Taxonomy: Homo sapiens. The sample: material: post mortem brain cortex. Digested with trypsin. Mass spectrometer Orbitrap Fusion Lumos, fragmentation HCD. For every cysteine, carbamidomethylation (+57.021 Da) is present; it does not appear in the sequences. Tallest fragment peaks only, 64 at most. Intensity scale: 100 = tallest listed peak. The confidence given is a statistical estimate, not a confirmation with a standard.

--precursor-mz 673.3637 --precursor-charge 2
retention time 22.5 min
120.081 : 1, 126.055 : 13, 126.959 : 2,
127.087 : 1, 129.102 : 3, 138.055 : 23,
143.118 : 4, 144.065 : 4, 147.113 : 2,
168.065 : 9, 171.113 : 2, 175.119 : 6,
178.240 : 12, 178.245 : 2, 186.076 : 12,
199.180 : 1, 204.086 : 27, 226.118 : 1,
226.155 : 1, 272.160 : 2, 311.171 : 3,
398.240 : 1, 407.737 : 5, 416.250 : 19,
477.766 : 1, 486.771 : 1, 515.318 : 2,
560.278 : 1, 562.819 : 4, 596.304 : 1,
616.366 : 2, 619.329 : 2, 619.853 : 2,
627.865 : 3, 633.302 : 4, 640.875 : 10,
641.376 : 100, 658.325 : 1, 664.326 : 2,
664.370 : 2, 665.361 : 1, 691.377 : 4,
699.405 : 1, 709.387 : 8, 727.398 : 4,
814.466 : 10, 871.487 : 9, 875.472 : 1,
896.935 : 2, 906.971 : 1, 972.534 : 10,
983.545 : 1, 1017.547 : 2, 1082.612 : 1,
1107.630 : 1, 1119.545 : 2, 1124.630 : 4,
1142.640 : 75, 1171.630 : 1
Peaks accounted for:
147.113,y(1)
416.250,y(4)
515.318,y(5)
616.366,y(6)
814.466,y(8)
407.737,y(8)++
871.487,y(9)
972.534,y(10)
486.771,y(10)++
171.113,b(2)
272.160,b(3)
727.398,b(8)
129.102,y(1)-H2O
398.240,y(4)-H2O
699.405,y(7)-H2O
477.766,y(10)-H2O++
311.171,b(4)-H2O
709.387,b(8)-H2O
143.118,a(2)
138.055,oxonium HexNAc fragment
144.065,oxonium HexNAc fragment
168.065,oxonium HexNAc-2H2O
186.076,oxonium HexNAc-H2O
204.086,oxonium HexNAc
1142.640,Y0
Top candidate: GLTGPTTVPATK plus O-linked sugar of composition HexNAc1 (+203.079 Da), site not determined (high, 90%)